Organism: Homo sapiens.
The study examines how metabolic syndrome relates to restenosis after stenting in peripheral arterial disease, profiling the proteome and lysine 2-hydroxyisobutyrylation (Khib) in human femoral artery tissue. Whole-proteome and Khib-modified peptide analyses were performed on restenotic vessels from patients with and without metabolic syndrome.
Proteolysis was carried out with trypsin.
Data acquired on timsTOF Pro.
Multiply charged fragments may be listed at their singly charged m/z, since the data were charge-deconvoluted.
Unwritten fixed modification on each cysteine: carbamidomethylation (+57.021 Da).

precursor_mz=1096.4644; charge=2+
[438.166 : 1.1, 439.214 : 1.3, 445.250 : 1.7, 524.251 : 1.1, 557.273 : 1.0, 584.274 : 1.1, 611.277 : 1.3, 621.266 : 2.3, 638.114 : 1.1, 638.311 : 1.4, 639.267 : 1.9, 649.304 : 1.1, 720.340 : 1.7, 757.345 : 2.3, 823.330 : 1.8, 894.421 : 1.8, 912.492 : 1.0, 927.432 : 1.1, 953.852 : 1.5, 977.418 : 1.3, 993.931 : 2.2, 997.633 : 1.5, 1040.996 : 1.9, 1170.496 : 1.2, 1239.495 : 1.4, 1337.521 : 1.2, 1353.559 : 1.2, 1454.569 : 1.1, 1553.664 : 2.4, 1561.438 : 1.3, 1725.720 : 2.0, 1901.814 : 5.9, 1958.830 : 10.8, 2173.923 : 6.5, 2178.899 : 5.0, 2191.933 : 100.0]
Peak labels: 439.214 is y3; 1239.495 is y10; 1353.559 is y11; 1454.569 is y12; 1553.664 is y13; 639.267 is b6; 1170.496 is b11; 621.266 is b6-H2O; 720.340 is b7-H2O; 2191.933 is p
Proposed peptide: AYGPYSVTNCGEHDTTEYK
Est. probability: 0.90
Mods: only the fixed ones | Backbone bonds with an ion: 6 of 18 | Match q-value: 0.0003 | Source protein: Tyrosine-protein phosphatase non-receptor type 6 (PTPN6, P29350) | Location: 373-391 | Species: Homo sapiens | Precursor neutral mass: 2190.914 Da